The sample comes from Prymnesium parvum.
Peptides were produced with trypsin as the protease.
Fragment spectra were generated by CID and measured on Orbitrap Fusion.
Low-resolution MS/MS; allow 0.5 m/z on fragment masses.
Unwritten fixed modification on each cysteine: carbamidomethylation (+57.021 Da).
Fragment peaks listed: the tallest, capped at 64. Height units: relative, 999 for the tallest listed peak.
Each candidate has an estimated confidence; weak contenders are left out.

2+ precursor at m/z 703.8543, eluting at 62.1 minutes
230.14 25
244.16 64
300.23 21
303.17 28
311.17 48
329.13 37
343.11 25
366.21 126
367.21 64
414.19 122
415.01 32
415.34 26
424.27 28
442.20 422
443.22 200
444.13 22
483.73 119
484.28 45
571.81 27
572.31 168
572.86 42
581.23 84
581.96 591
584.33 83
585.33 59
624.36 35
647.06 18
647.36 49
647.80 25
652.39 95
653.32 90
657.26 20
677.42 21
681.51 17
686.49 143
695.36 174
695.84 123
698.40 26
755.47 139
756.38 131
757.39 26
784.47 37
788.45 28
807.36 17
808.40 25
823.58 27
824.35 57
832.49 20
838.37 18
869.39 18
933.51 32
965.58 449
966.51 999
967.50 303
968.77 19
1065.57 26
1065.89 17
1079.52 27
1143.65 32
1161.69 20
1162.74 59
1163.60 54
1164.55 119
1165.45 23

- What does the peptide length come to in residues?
  The peptide has 14 residues.

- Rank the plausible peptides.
  GGMPVPIGNPDQPK
Posterior probability: 0.99

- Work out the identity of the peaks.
  y2 = 244.16, b4 = 343.11, a5 = 414.19, b5-18 = 424.27, b5 = 442.20, y9(2+) = 483.73, y11-18(2+) = 572.31, y11(2+) = 581.23, y5 = 584.33, a7 = 624.36, b7 = 652.39, precursor-17(2+) = 695.84, y6 = 698.40, y7 = 755.47, b9 = 823.58, y9 = 965.58, y11-18 = 1143.65, y11 = 1161.69, b12 = 1163.60

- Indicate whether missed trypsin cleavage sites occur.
  It has none.